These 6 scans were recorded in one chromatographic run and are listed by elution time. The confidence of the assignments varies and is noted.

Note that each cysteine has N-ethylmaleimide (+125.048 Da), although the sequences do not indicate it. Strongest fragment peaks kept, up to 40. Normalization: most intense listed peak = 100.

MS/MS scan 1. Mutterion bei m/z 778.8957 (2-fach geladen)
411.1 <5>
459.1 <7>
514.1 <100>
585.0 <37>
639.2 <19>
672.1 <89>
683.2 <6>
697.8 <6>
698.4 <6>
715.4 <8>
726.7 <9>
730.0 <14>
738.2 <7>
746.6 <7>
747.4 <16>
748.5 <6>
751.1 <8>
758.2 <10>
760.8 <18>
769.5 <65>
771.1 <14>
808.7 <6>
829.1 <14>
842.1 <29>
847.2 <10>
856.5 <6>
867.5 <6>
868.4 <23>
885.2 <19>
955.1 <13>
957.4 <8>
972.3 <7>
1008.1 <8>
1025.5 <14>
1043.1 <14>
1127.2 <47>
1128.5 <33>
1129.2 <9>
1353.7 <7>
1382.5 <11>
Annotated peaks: no assignments
Candidate: not identified
Precursor neutral mass: 1555.777 Da

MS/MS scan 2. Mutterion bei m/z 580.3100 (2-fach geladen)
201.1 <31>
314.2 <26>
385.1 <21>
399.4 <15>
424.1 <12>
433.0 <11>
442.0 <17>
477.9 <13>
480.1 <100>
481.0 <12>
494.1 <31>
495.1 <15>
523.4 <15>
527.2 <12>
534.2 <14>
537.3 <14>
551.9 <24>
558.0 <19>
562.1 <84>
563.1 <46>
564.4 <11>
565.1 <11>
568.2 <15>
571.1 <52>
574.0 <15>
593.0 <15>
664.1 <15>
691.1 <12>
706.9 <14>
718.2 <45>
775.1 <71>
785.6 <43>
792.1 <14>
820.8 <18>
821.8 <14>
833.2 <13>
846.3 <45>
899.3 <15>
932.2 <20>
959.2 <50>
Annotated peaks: 718.2 y6, 775.1 y7, 846.3 y8, 959.2 y9, 480.1 y9^2, 201.1 b2, 314.2 b3, 385.1 b4, 442.0 b5, 424.1 b5-H2O, 571.1 precursor-H2O^2
Candidate: TVLAGPDMLSR
Chance of being right: 0.80
Competing matches: none
Precursor neutral mass: 1158.605 Da

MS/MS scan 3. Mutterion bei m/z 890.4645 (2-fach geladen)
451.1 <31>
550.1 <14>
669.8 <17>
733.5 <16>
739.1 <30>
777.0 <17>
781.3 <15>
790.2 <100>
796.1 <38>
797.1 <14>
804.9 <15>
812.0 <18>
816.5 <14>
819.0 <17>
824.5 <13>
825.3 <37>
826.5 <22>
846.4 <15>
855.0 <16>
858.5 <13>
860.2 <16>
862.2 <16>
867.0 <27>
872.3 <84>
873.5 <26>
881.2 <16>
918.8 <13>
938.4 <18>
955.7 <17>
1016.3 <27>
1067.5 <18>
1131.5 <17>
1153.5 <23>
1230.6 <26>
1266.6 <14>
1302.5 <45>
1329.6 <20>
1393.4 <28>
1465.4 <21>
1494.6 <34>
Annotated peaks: 796.1 y6, 867.0 y7, 938.4 y8, 1153.5 y10, 1266.6 y11, 790.2 y14^2, 825.3 b8-NH3, 1067.5 b11-H2O, 1230.6 b12-H2O, 881.2 precursor-H2O^2, 797.1 y6+i, 826.5 b8-NH3+i
Candidate: SILEALSQAATYNDRK
Chance of being right: 0.95
Competing matches: none
Precursor neutral mass: 1778.914 Da

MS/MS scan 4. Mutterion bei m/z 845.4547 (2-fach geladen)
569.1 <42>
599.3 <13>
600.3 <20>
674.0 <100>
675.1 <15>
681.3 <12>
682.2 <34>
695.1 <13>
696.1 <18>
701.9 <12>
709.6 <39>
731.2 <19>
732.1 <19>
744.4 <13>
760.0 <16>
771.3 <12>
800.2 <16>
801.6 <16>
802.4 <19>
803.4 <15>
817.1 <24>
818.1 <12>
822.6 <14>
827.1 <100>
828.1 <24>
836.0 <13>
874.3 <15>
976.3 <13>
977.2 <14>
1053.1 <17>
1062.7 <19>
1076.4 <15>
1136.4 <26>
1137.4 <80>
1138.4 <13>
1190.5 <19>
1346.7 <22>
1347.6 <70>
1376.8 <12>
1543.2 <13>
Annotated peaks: no assignments
Candidate: none found
Precursor neutral mass: 1688.895 Da

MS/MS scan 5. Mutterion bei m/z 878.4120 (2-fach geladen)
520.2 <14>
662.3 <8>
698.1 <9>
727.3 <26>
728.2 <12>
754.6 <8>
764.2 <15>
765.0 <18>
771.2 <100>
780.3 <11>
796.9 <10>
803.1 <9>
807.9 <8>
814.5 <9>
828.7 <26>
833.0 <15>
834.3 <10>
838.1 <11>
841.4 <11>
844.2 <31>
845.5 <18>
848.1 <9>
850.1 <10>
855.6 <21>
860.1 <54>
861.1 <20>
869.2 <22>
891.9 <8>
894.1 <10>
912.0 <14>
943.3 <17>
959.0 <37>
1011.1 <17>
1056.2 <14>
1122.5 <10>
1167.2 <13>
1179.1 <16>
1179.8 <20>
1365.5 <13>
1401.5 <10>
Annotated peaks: 845.5 y7, 959.0 y9, 1122.5 y10, 1365.5 y12, 765.0 y13^2, 771.2 y6-NH3, 780.3 b6-NH3, 869.2 precursor-H2O^2
Candidate: LNYWGYGGGYYFAPK
Chance of being right: 0.90
Competing matches: none
Precursor neutral mass: 1754.809 Da

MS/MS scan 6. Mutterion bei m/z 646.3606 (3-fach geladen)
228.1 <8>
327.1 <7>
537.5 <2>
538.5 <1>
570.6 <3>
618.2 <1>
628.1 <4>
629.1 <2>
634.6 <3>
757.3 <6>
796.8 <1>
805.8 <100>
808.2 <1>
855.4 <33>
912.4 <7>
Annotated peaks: 805.8 y16^2, 855.4 y17^2, 570.6 y17^3, 912.4 y18^2, 228.1 b2, 327.1 b3
Candidate: INVPTIFVSGGPMLAGHVK
Chance of being right: 0.60
Competing matches: none
Precursor neutral mass: 1936.060 Da

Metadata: The protein sample was treated with trypsin for digestion. Instrument: Orbitrap Fusion Lumos; fragmentation: CID. Fragment masses are of low resolution, good to about 0.5 m/z.